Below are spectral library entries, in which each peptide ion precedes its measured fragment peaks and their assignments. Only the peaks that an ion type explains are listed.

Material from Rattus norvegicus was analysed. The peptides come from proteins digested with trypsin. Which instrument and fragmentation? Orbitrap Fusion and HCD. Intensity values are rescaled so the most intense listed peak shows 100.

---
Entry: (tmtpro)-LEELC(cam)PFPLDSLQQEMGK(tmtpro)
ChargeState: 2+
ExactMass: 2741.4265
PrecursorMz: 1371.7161
peak_list:
  120.08: 12  # immonium F
  305.21: 63  # whole tag
  326.17: 18  # internal PLD
  390.30: 30  # a1
  418.30: 77  # b1
  451.32: 100  # y1
  508.34: 50  # y2
  547.34: 34  # b2
  639.38: 20  # y3
  648.39: 22  # a3
  676.38: 85  # b3
  768.42: 16  # y4
  789.47: 45  # b4
  896.48: 18  # y5
  921.50: 27  # a5
  949.50: 43  # b5
  1024.54: 12  # y6
  1165.62: 13  # a7
  1193.62: 29  # b7
Confidence: 99%

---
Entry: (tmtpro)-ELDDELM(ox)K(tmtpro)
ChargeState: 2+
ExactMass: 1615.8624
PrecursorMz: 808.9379
peak_list:
  305.21: 26  # whole tag
  406.26: 10  # a1
  434.26: 40  # b1
  451.32: 36  # y1
  519.35: 4  # a2
  534.36: 25  # y2-CH4SO
  547.34: 8  # b2
  598.35: 7  # y2
  647.44: 11  # y3-CH4SO
  662.37: 25  # b3
  776.48: 18  # y4-CH4SO
  776.94: 100  # precursor-CH4SO++
  777.39: 34  # b4
  799.93: 3  # precursor-H2O++
  840.48: 3  # y4
  878.44: 8  # a5
  891.51: 13  # y5-CH4SO
  906.44: 34  # b5
  955.51: 3  # y5
  991.53: 9  # a6
  1006.54: 5  # y6-CH4SO
  1019.52: 23  # b6
  1102.56: 8  # b7-CH4SO
  1119.62: 5  # y7-CH4SO
  1166.56: 3  # b7
Confidence: 99%

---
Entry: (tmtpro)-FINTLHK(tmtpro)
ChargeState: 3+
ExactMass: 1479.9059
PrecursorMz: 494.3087
peak_list:
  120.08: 9  # immonium F
  188.10: 3  # internal NT-CO
  198.09: 11  # internal NT-H2O
  216.10: 4  # internal NT
  223.16: 3  # internal LH-CO
  228.13: 5  # internal IN
  251.15: 7  # internal LH
  294.69: 51  # y2++
  305.21: 40  # whole tag
  311.17: 4  # internal INT-H2O
  329.18: 3  # internal INT
  424.29: 19  # a1
  451.32: 94  # y1
  452.28: 100  # b1
  537.37: 8  # a2
  565.37: 57  # b2
  570.37: 6  # y2-H2O
  588.38: 63  # y2
  651.41: 6  # a3
  679.41: 63  # b3
  701.46: 7  # y3
  752.46: 13  # a4
  762.45: 17  # b4-H2O
  780.46: 32  # b4
  865.55: 6  # a5
  875.53: 4  # b5-H2O
  893.54: 6  # b5
  916.55: 3  # y5
Confidence: 99%

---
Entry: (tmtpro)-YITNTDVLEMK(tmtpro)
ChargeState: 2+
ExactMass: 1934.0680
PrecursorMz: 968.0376
peak_list:
  136.08: 3  # immonium Y
  216.10: 5  # internal TN
  243.13: 3  # internal LE
  305.21: 41  # whole tag
  331.12: 5  # internal NTD
  432.17: 5  # internal TNTD
  440.28: 38  # a1
  451.32: 65  # y1
  468.28: 100  # b1
  553.37: 11  # a2
  581.36: 54  # b2
  682.41: 20  # b3
  693.39: 4  # y3-H2O
  711.40: 34  # y3
  796.45: 19  # b4
  824.49: 24  # y4
  897.50: 9  # b5
  923.55: 18  # y5
  959.03: 4  # precursor-H2O++
  959.53: 6  # precursor-NH3++
  1012.53: 49  # b6
  1038.58: 9  # y6
  1083.60: 5  # a7
  1094.57: 4  # b7-NH3
  1111.59: 28  # b7
  1139.63: 9  # y7
  1224.68: 14  # b8
  1253.67: 4  # y8
  1353.72: 14  # b9
  1354.72: 15  # y9
  1484.76: 4  # b10
Confidence: 99%

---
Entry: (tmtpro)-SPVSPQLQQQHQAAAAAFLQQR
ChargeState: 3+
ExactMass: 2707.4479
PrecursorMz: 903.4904
peak_list:
  175.12: 37  # y1
  226.12: 37  # internal PQ
  242.15: 8  # internal QL
  257.12: 12  # internal QQ
  266.12: 15  # internal QH
  284.16: 8  # internal PVS
  286.15: 11  # y2-NH3
  305.21: 35  # whole tag
  313.15: 9  # internal SPQ
  339.20: 20  # internal PQL
  364.25: 12  # a1
  392.25: 81  # b1
  431.24: 11  # y3
  467.26: 12  # internal PQLQ
  544.32: 14  # y4
  560.37: 14  # a3
  588.37: 50  # b3
  647.40: 13  # a4
  656.35: 15  # y12++
  657.39: 18  # b4-H2O
  675.40: 94  # b4
  691.39: 20  # y5
  762.43: 28  # y6
  767.92: 18  # b11++
  831.95: 13  # b12++
  832.45: 16  # b12++ iso1
  833.46: 30  # y7
  867.46: 9  # b13++
  872.51: 9  # a6
  900.51: 38  # b6
  938.50: 10  # b15++
  975.54: 48  # y9
  1013.59: 20  # b7
  1017.53: 11  # y18++
  1046.57: 100  # y10
  1141.65: 12  # b8
  1159.11: 12  # y21++
  1174.63: 51  # y11
  1311.69: 40  # y12
  1439.75: 13  # y13
  1567.81: 19  # y14
Confidence: 99%